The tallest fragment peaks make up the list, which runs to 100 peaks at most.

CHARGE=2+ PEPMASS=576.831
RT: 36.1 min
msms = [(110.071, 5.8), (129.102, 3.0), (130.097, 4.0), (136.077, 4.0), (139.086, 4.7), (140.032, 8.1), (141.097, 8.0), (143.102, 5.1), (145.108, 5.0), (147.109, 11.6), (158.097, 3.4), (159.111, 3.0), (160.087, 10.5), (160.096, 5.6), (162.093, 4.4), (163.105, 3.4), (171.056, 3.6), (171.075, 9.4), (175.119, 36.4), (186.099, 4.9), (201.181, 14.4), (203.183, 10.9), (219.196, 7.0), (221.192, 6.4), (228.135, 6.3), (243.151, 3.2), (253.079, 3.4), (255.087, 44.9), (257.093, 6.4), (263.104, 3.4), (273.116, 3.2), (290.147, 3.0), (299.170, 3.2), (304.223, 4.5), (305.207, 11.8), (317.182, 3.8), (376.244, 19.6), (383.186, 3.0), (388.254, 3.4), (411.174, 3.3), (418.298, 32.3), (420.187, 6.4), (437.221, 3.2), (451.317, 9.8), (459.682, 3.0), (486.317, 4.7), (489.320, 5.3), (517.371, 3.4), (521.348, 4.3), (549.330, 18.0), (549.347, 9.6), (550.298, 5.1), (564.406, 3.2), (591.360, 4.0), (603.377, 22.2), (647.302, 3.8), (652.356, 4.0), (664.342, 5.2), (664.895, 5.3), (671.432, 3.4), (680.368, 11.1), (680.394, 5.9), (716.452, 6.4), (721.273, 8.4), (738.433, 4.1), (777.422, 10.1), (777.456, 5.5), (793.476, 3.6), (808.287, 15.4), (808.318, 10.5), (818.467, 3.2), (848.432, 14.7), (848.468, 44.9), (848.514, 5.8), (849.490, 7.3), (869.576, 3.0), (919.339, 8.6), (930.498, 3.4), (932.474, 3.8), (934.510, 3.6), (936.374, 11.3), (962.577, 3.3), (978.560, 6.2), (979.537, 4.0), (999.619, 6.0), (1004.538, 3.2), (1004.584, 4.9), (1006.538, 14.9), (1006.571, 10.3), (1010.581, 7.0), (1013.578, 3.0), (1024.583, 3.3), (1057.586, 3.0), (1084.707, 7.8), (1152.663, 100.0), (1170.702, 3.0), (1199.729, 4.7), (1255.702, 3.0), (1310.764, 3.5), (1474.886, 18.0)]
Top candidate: (+304.21)-ALNIFDR
Posterior probability: 99%
Modified residues: an iTRAQ 8-plex tag on the N-terminus
Bonds covered: 6 of 6
Protein: Arginine-hydroxylase NDUFAF5, mitochondrial (Ndufaf5, A2APY7)
Position in protein: 43-49
Protein's organism: Mus musculus
Measured neutral mass: 1151.647 Da
Peak assignments: 175.119 = y1; 273.116 = y2-NH3; 290.147 = y2; 376.244 = b1; 420.187 = y3-NH3; 437.221 = y3; 550.298 = y4; 603.377 = b3; 647.302 = y5-NH3; 664.342 = y5; 716.452 = b4; 777.422 = y6; 978.560 = b6; 1152.663 = parent

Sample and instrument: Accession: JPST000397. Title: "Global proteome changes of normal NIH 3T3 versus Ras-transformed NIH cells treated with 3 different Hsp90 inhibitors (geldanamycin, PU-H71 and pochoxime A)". This sample is of Mus musculus origin. Protein digestion was performed with trypsin. Note that the instrument was TripleTOF 5600.